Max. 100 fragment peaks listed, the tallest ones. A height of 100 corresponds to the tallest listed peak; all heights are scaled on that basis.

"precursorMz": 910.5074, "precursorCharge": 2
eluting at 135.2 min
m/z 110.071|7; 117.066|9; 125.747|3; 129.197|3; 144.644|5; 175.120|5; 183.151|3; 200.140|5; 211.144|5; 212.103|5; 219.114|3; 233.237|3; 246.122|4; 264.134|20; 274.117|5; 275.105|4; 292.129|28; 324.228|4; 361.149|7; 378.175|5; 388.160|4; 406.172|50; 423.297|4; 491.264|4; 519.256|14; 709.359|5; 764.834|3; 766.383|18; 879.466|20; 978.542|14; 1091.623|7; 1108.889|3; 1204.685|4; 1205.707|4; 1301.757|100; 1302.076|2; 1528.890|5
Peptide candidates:
- (+57.02)-SFNIPLLVLGGGGYTVR: favoured
Observed mass: 1819.000 Da
Peaks accounted for:
a1: 117.066
y1: 175.120
internal-IP-28: 183.151
internal-IP: 211.144
a2: 264.134
b2-18: 274.117
b2: 292.129
internal-IPL: 324.228
a3: 378.175
b3-18: 388.160
b3: 406.172
internal-PLLV: 423.297
a4: 491.264
b4: 519.256
y7: 709.359
y8: 766.383
y9: 879.466
y10: 978.542
y11: 1091.623
y12: 1204.685
y13: 1301.757
y15: 1528.890

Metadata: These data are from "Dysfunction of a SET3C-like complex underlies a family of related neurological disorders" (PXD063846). The sample comes from Mus musculus. Recorded for this sample: strain: Flp-In T-REx 293; material: cells; genotype: TBLR1 knockout; treatment: bait: wild-type TBLR1-mCherry. The sample was digested using trypsin. For these spectra the fragmentation method was HCD.